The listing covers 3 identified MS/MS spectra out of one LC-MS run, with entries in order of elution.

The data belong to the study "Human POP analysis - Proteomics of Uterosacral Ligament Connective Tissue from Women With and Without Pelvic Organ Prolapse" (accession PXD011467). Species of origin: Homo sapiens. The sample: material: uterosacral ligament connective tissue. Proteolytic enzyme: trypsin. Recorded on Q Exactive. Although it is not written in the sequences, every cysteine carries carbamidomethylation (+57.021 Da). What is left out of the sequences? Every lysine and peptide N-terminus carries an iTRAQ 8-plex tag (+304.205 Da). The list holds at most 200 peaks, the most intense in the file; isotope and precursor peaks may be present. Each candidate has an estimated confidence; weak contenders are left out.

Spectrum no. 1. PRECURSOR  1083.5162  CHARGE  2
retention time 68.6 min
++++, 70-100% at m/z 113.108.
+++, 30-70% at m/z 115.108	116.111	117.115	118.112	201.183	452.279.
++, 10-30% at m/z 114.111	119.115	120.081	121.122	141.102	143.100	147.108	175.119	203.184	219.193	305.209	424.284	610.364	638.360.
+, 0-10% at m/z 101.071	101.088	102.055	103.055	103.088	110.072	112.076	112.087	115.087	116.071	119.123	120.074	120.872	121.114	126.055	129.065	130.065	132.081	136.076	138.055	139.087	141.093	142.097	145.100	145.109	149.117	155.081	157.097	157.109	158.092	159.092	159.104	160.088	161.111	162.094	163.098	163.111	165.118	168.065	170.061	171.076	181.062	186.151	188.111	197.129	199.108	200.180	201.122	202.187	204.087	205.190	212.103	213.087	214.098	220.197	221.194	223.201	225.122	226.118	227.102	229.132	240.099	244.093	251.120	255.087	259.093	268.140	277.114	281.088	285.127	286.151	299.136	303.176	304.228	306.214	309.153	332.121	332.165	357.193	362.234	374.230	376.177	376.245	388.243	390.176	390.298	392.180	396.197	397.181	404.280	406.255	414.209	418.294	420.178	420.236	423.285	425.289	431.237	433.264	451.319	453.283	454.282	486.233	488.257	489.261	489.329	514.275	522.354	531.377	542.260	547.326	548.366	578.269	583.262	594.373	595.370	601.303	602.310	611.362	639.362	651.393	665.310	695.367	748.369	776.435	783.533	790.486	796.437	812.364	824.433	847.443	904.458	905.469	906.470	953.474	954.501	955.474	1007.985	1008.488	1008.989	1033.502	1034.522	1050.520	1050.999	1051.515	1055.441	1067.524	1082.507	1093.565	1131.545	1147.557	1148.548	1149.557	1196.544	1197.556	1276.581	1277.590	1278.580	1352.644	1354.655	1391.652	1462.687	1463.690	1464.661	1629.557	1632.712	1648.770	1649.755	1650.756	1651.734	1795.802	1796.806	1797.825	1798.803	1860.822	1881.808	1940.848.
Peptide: FWWENEGVFSM(ox)QQR selected as M+2 - 99%
Taxon: Homo sapiens
Precursor neutral mass: 2165.018 Da (M+2 peak)
Explained peaks: 101.071 imm. Q, 102.055 imm. E, 112.087 imm. R-NH3, 113.108 reporter ion, 114.111 reporter ion, 115.108 reporter ion, 116.111 reporter ion, 117.115 reporter ion, 118.112 reporter ion, 119.115 reporter ion, 121.114 reporter ion, 121.122 reporter ion, 157.109 y1-H2O, 158.092 y1-NH3, 159.092 imm. W, 175.119 y1, 286.151 y2-NH3, 303.176 y2, 305.209 cleaved tag, 306.214 cleaved tag isotope, 414.209 y3-NH3, 424.284 a1, 425.289 a1 isotope, 431.237 y3, 452.279 b1, 453.283 b1 isotope, 454.282 b1 2nd isotope, 578.269 y4, 601.303 y5-CH4SO, 602.310 y5-CH4SO isotope, 610.364 a2, 611.362 a2 isotope, 638.360 b2, 639.362 b2 isotope, 665.310 y5, 748.369 y6-CH4SO, 796.437 a3, 812.364 y6, 824.433 b3, 904.458 y8-CH4SO, 905.469 y8-CH4SO isotope, 906.470 y8-CH4SO 2nd isotope, 953.474 b4, 1033.502 y9-CH4SO, 1067.524 b5, 1082.507 precursor++, 1196.544 b6, 1197.556 b6 isotope, 1276.581 y11-CH4SO, 1277.590 y11-CH4SO isotope, 1352.644 b8

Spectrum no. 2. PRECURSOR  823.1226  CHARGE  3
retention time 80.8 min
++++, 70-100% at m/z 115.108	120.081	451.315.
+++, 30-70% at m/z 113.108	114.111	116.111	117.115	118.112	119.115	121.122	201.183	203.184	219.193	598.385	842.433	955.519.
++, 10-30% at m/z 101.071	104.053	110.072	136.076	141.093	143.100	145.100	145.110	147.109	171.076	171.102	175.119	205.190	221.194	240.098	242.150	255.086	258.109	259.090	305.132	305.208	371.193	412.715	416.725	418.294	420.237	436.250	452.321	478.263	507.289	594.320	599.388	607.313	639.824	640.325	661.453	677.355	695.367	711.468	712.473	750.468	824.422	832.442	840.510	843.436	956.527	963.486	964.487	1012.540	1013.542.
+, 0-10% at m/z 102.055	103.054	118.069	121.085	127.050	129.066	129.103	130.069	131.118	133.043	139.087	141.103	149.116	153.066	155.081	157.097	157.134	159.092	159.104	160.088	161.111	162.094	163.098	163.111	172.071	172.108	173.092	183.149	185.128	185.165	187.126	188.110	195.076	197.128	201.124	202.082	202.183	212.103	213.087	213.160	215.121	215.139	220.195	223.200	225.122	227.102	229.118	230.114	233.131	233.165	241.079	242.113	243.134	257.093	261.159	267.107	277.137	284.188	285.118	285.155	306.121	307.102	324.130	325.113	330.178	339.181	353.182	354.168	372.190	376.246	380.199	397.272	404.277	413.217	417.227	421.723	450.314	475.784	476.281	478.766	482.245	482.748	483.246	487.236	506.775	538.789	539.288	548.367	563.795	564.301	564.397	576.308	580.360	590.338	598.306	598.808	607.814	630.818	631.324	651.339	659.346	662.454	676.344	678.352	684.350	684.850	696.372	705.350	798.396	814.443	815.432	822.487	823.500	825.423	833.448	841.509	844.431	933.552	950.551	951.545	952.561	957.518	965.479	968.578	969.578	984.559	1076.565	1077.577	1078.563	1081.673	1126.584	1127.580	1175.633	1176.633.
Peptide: MASTFIGNSTAIQELFK selected as M+1 - 95%
Taxon: Homo sapiens
Precursor neutral mass: 2466.346 Da (M+1 peak)
Explained peaks: 101.071 imm. Q, 102.055 imm. E, 104.053 imm. M, 113.108 reporter ion, 114.111 reporter ion, 115.108 reporter ion, 116.111 reporter ion, 117.115 reporter ion, 118.112 reporter ion, 119.115 reporter ion, 121.122 reporter ion, 285.155 int. IGN, 353.182 int. IQE-H2O, 371.193 int. IQE, 436.250 b1, 451.315 y1, 452.321 y1 isotope, 475.784 y5-H2O++, 476.281 y5-H2O++ isotope, 507.289 b2, 576.308 b3-H2O, 594.320 b3, 598.385 y2, 599.388 y2 isotope, 677.355 b4-H2O, 678.352 b4-H2O isotope, 695.367 b4, 696.372 b4 isotope, 711.468 y3, 712.473 y3 isotope, 814.443 a5, 840.510 y4, 841.509 y4 isotope, 842.433 b5, 843.436 b5 isotope, 950.551 y5-H2O, 951.545 y5-NH3, 955.519 b6, 956.527 b6 isotope, 1012.540 b7, 1013.542 b7 isotope, 1126.584 b8, 1127.580 b8 isotope

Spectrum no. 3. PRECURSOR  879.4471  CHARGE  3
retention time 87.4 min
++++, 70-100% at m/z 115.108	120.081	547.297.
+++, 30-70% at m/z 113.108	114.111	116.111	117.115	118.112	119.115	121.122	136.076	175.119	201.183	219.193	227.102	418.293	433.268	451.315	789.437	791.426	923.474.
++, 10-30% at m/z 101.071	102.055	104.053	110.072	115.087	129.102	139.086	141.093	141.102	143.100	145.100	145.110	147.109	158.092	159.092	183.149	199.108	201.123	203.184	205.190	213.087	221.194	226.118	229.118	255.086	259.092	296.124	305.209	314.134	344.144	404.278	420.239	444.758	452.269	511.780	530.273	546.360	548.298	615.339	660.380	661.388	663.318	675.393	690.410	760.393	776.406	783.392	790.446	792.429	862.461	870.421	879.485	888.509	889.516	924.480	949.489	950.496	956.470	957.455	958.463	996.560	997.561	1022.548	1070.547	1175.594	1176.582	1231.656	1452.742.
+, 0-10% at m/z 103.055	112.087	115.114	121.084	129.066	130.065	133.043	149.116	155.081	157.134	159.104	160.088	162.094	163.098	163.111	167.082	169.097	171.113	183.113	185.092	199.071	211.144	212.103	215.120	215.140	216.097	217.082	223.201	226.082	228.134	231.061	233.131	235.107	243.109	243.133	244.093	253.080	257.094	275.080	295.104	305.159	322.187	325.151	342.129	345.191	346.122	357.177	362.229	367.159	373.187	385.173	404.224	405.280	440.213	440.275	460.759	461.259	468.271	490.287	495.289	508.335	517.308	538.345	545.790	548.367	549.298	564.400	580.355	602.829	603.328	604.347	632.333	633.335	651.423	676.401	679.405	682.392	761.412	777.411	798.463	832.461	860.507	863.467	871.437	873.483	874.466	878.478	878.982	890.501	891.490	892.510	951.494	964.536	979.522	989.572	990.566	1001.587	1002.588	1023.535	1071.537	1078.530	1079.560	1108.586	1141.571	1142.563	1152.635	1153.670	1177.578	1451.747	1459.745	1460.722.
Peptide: QLENVLDDLDPESAMLPAGFR selected as M+2 - 99%
Taxon: Homo sapiens
Precursor neutral mass: 2635.319 Da (M+2 peak)
Explained peaks: 101.071 imm. Q, 102.055 imm. E, 104.053 imm. M, 112.087 imm. R-NH3, 113.108 reporter ion, 114.111 reporter ion, 115.108 reporter ion, 115.114 reporter ion, 116.111 reporter ion, 117.115 reporter ion, 118.112 reporter ion, 119.115 reporter ion, 121.122 reporter ion, 158.092 y1-NH3, 175.119 y1, 226.118 int. PAG, 296.124 int. PES-H2O, 305.159 y2-NH3, 314.134 int. PES, 322.187 y2, 342.129 int. DPE, 344.144 int. LDD, 357.177 int. LEN, 373.187 int. PAGF, 385.173 int. PESA, 433.268 b1, 530.273 y5-NH3, 546.360 b2, 547.297 y5, 548.298 y5 isotope, 549.298 y5 2nd isotope, 660.380 y6, 661.388 y6 isotope, 675.393 b3, 676.401 b3 isotope, 789.437 b4, 790.446 b4 isotope, 791.426 y7, 792.429 y7 isotope, 860.507 a5, 862.461 y8, 863.467 y8 isotope, 888.509 b5, 889.516 b5 isotope, 923.474 y17++, 949.489 y9, 950.496 y9 isotope, 951.494 y9 2nd isotope, 1001.587 b6, 1002.588 b6 isotope, 1078.530 y10, 1175.594 y11, 1231.656 b8, 1459.745 b10